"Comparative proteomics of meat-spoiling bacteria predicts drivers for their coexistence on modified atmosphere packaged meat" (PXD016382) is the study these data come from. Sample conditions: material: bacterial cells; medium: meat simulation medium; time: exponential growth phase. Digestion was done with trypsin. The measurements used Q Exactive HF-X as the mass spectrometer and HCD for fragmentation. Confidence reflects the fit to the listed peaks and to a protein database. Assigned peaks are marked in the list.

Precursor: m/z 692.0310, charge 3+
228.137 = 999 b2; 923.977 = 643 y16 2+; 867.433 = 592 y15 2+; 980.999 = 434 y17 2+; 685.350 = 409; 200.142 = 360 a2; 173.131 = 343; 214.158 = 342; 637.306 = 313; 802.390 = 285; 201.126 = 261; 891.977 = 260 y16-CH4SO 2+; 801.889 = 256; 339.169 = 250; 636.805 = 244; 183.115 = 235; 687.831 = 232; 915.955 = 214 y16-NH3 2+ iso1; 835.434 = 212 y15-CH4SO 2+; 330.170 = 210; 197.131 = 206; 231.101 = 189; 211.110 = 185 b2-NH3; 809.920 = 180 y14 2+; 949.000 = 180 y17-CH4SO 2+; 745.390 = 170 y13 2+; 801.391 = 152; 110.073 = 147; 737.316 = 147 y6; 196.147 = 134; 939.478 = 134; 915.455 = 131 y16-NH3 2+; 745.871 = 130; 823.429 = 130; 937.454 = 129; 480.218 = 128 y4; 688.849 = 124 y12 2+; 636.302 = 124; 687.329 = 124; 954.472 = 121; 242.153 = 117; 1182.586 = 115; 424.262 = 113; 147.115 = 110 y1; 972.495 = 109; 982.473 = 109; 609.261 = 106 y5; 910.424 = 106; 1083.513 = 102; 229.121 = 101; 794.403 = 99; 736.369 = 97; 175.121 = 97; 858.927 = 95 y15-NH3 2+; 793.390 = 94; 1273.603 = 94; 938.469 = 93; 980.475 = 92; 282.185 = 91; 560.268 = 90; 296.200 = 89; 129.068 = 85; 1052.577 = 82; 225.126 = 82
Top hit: INIDELRPSVSIQEAM(ox)DK (confidence 0.99)
Mods: oxidation on M16; Calculated mass: 2073.0412 Da; Precursor mass error: +14.4 ppm; Share of listed intensity explained: 42%; Bonds covered: 10 of 17
Probable second peptide in the scan: VTVEMSPYDLTK [z=2] - b2 201.126, y7 823.429, y8 954.472, y9 1083.513, y10 1182.586